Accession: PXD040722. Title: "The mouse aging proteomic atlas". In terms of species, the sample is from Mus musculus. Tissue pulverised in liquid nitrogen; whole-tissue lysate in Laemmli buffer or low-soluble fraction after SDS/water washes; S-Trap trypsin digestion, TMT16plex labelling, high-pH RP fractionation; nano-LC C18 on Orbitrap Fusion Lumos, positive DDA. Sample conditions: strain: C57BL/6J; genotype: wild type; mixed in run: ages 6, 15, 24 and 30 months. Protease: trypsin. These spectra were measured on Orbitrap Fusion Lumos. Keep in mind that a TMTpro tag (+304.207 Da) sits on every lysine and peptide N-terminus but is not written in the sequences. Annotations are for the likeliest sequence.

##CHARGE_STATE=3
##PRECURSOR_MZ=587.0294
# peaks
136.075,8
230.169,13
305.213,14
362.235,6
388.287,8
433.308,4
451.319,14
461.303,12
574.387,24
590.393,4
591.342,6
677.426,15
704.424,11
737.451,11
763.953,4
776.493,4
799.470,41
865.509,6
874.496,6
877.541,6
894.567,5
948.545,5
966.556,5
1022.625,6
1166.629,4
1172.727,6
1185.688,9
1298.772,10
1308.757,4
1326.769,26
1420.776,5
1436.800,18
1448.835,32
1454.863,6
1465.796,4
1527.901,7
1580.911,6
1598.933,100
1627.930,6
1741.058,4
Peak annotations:
451.32: y1+ +K
894.57: y5+
1022.63: y6+ +Q
1185.69: y7+ +Y
1298.77: y8+ +L
362.24: b1+ +G
461.30: b2+ +V
574.39: b3+ +L
737.45: b4+ +Y
865.51: b5+ +Q
966.56: b6+ +T
1308.76: b9+ +VSR
590.39: y2-NH3+
677.43: y3-NH3+
776.49: y4-NH3+
877.54: y5-NH3+
948.55: b6-H2O+
433.31: a2+
136.08: Y immonium
305.21: whole tag
Possible identities:
1) GVLYQTVSRK (almost certain, 99%)
Modifications: only the fixed ones; Formula: C67[13C]14H137N17[15N]4O21; Theoretical neutral mass: 1758.0649 Da; Error: +0.8 ppm; Cleavages seen: 7 of 9; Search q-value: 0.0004; Species: Mus musculus; Residues the ladder does not order: V7-R9